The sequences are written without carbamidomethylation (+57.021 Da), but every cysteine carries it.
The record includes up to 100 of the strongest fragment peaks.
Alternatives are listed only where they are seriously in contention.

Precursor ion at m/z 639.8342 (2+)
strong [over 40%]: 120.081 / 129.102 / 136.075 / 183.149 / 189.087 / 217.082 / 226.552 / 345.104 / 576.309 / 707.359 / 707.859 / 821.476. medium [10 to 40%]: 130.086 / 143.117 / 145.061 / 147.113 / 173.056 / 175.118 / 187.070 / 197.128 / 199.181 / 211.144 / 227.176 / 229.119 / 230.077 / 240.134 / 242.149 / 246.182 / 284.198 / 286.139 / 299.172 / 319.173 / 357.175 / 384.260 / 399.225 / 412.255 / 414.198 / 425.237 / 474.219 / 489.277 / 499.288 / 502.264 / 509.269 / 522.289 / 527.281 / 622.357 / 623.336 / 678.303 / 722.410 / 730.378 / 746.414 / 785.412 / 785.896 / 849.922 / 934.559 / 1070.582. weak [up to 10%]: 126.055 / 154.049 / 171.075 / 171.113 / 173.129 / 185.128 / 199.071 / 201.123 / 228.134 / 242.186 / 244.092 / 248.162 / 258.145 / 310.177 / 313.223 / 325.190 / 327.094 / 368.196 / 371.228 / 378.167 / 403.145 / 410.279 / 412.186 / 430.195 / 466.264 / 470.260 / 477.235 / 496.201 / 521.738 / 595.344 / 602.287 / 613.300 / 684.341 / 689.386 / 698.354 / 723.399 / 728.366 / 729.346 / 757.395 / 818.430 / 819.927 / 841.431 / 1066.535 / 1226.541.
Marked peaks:
147.113 → y1
246.182 → y2
522.289 → y4
623.336 → y5
722.410 → y6
821.476 → y7
934.559 → y8
173.056 → b2
230.077 → b3
345.104 → b4
129.102 → y1-H2O
130.086 → y1-NH3
327.094 → b4-H2O
145.061 → a2
120.081 → imm F
Rank 1: DGGDIVVTFEVK - 99%
Modified residues: none
Elemental formula: C57H91N13O20
Theoretical neutral mass: 1277.6503 Da
Precursor mass error: +2.7 ppm
Explained intensity: 22%
Bond coverage: 9 of 11
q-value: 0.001
Species: Fervidobacterium pennivorans
Precursor neutral mass: 1277.654 Da
Order taken from the database: D1-G2, F9-E10

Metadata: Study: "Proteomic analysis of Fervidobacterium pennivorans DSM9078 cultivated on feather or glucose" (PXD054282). Sampled organism(s): Fervidobacterium pennivorans DSM 9078. Experimental condition: strain: DSM 9078; genome: CP003260. Digest: trypsin. Acquisition instrument: Orbitrap Exploris 480.